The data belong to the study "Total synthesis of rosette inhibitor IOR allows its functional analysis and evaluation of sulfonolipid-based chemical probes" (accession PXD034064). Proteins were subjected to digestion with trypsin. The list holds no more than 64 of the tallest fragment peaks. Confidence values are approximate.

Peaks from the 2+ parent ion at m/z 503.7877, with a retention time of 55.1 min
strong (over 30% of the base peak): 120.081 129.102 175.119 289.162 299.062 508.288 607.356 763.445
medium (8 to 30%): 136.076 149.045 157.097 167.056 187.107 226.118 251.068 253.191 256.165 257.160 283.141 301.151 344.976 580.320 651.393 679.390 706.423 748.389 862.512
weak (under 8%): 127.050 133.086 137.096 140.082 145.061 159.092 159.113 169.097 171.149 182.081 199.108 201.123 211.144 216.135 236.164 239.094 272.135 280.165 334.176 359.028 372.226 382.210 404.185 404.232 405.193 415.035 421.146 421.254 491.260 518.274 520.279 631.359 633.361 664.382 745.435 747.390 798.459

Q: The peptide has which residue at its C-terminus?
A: Arginine, written R.

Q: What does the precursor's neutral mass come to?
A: The m/z less the proton mass (1.00728), all multiplied by 2, is 1005.561 Da.

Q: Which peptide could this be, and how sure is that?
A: GSVGVVSFVR
P(correct): 0.99

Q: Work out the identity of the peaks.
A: 120.081 -> immonium F, 127.050 -> b2-18, 129.102 -> internal-VG-28, 145.061 -> b2, 157.097 -> internal-VG, 159.113 -> internal-SV-28, 169.097 -> internal-SV-18, 175.119 -> y1, 187.107 -> internal-SV, 216.135 -> a3, 226.118 -> b3-18, 256.165 -> internal-VGV, 257.160 -> y2-17, 283.141 -> b4-18, 301.151 -> b4, 334.176 -> internal-VSF, 382.210 -> b5-18, 404.232 -> y3-17, 421.254 -> y3, 491.260 -> y4-17, 508.288 -> y4, 607.356 -> y5, 706.423 -> y6, 745.435 -> y7-18, 763.445 -> y7, 862.512 -> y8